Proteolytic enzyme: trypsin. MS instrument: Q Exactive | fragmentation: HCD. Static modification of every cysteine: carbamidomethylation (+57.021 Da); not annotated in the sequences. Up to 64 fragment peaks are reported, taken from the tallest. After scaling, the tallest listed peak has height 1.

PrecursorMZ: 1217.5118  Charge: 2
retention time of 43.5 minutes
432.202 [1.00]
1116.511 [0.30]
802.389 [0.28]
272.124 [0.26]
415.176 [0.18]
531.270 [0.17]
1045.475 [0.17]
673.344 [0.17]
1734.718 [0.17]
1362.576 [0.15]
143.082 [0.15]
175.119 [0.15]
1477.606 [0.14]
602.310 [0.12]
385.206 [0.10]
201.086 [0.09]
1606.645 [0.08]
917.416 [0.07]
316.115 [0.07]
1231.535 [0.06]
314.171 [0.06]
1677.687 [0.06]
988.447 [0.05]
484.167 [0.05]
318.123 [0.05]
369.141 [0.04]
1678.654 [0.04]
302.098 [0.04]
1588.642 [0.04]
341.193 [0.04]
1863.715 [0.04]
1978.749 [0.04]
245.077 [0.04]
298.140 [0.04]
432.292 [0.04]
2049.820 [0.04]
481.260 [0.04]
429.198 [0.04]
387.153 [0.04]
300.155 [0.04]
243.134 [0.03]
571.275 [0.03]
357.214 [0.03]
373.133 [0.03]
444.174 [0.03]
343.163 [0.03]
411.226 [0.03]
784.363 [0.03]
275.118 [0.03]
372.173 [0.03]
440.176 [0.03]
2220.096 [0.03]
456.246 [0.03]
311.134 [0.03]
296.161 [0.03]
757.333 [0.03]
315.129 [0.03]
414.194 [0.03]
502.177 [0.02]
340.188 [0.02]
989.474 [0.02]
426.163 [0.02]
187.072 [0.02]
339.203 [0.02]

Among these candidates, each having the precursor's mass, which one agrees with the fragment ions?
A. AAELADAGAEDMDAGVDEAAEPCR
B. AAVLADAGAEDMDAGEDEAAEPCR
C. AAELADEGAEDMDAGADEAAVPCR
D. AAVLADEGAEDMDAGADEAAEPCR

Pick C, AAELADEGAEDMDAGADEAAVPCR.

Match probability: 99%
Fragment annotation:
- y3, 432.202
- y11, 1116.511
- y7, 802.389
- b3, 272.124
- y3-17, 415.176
- y4, 531.270
- y10, 1045.475
- y6, 673.344
- y17, 1734.718
- y13, 1362.576
- b2, 143.082
- y1, 175.119
- y14, 1477.606
- y5, 602.310
- b4, 385.206
- AE internal, 201.086
- y15, 1606.645
- y8, 917.416
- ADE internal, 316.115
- y12, 1231.535
- AEL internal, 314.171
- y16, 1677.687
- y9, 988.447
- y2-17, 318.123
- DEG internal, 302.098
- y15-18, 1588.642
- DE internal, 245.077
- y20, 2049.820
- ELAD internal, 429.198
- EGAE internal, 387.153
- LAD internal, 300.155
- EL internal, 243.134
- b6, 571.275
- a4, 357.214
- ADEG internal, 373.133
- b5, 456.246
- AEL-18 internal, 296.161
- b8, 757.333
- DAGA internal, 315.129
- y3-18, 414.194
- AD internal, 187.072
- AAVP internal, 339.203